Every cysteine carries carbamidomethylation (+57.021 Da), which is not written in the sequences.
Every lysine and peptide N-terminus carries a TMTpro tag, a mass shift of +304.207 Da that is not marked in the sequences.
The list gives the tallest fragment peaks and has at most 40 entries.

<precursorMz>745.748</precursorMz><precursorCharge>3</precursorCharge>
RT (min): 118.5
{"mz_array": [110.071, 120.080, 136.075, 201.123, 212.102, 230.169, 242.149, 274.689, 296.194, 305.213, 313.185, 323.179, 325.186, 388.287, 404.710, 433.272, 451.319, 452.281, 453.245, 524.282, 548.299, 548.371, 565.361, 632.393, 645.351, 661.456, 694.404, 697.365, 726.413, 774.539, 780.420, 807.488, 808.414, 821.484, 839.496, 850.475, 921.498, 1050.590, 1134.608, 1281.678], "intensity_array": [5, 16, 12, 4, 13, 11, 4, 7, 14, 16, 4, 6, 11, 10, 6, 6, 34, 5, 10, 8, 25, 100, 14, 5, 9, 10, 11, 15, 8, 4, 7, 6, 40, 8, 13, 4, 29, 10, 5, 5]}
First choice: QDPYLVNFFLENK 99%
Modified residues: only the fixed ones
Chemical formula: C93[13C]14H161N19[15N]4O28
Intensity explained: 44%
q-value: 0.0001
Organism: Mus musculus
Measured neutral mass: 2234.222 Da
Order taken from the database: V6-N7
Ions assigned: y1 at 451.32 | y2 at 565.36 | y3 at 694.40 | y4 at 807.49 | b1 at 433.27 | b2 at 548.30 | b3 at 645.35 | b4 at 808.41 | b5 at 921.50 | b7 at 1134.61 | b8 at 1281.68 | a4 at 780.42 | imm F at 120.08 | imm Y at 136.08 | intact tag at 305.21

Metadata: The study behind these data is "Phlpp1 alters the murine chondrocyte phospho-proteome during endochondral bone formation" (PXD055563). The sample was taken from Mus musculus. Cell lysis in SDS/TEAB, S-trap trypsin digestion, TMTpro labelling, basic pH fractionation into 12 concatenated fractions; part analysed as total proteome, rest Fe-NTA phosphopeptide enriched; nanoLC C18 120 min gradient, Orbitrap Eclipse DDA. Experimental condition: material: chondrocytes; extract: total protein (unenriched); fraction: 11. The sample was digested using trypsin.